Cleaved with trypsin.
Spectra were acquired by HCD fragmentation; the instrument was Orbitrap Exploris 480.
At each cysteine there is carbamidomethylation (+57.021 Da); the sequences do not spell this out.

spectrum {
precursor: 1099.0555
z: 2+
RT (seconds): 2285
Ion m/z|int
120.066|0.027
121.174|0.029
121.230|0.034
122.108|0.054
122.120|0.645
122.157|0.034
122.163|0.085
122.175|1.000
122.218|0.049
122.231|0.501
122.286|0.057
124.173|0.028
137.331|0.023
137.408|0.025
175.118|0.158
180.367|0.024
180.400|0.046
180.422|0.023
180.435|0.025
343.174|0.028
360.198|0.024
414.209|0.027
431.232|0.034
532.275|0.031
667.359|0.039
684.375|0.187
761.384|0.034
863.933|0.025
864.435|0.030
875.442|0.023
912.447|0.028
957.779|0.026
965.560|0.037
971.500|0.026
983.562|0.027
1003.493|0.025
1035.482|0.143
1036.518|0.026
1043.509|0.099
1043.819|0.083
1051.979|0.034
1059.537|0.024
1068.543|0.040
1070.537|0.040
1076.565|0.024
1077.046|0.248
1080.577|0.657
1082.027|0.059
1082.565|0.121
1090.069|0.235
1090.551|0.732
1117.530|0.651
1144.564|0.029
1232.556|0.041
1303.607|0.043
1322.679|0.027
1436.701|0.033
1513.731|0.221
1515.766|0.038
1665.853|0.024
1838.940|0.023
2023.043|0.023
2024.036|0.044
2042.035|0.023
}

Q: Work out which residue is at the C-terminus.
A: Arginine [R].

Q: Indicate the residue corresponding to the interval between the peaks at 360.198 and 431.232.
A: The gap comes to 71.034. The residue that fits is alanine (A), residue mass 71.037.

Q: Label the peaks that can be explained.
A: 175.118 = y1+, 343.174 = y3-NH3+, 360.198 = y3+, 414.209 = y4-NH3+, 431.232 = y4+, 532.275 = y5+, 667.359 = b7-NH3+, 684.375 = b7+, 761.384 = y7+, 863.933 = y16++, 864.435 = y16++ M+1, 875.442 = y8+, 912.447 = y17-NH3++, 965.560 = b10+, 1003.493 = y9+, 1080.577 = b11+, 1090.069 = prec-H2O++, 1090.551 = prec-NH3++, 1117.530 = y10+, 1232.556 = y11+, 1303.607 = y12+, 1322.679 = b13+, 1436.701 = b14+, 1513.731 = y14+, 1665.853 = b16+

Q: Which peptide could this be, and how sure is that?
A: LTAANGRPIADNQNTQTAGQR
Conf.: almost certain, 99%

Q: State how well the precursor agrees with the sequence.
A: m/z calculated: 1099.0571. Resulting error: -1.4 ppm.

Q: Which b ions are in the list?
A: b7, b10, b11, b13, b14 and b16.

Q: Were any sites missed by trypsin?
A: The peptide contains none.

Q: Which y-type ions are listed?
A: y1, y3, y4, y5, y7, y8, y9, y10, y11, y12, y14 and y16.